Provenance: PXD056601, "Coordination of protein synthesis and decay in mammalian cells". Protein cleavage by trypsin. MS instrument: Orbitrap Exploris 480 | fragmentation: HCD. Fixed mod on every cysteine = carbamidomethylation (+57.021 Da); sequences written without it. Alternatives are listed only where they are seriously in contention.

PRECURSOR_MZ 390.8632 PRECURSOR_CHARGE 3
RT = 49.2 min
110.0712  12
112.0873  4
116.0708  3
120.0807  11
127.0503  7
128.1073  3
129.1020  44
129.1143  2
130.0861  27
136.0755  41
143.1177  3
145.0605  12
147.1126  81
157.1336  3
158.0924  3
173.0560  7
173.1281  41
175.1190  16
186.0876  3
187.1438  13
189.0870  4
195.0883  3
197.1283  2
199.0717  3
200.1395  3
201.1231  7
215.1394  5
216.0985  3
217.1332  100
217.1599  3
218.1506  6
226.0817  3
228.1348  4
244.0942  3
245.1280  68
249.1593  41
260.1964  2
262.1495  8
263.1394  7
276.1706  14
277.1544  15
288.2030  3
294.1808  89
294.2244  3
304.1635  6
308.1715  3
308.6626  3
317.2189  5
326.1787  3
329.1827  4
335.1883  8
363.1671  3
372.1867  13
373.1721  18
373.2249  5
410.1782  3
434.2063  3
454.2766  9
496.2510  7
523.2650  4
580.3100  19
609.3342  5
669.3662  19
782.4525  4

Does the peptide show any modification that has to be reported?
Modifications to report: none.

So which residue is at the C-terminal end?
K (lysine).

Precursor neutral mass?
M = (m/z − 1.00728) × 3 = 1169.568 Da.

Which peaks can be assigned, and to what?
147.1126 y1 | 129.1020 y1-H2O | 130.0861 y1-NH3 | 669.3662 y6 | 110.0712 Imm-H | 145.0605 a2 | 454.2766 y4 | 335.1883 y6 2+ | 173.0560 b2 | 317.2189 y3 | 329.1827 internal LSQ | 782.4525 y7 | 308.1715 internal HGI | 410.1782 internal SQHG | 326.1787 y6-H2O 2+ | 260.1964 y2

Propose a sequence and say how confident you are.
DGDTLSQHGIK
Assignment confidence: 99%
Next best: none found

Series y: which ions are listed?
y1, y2, y3, y4, y6 and y7.

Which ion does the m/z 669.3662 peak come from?
m/z 669.3662 corresponds to y6, i.e. the last 6 residues (SQHGIK), charge 1+.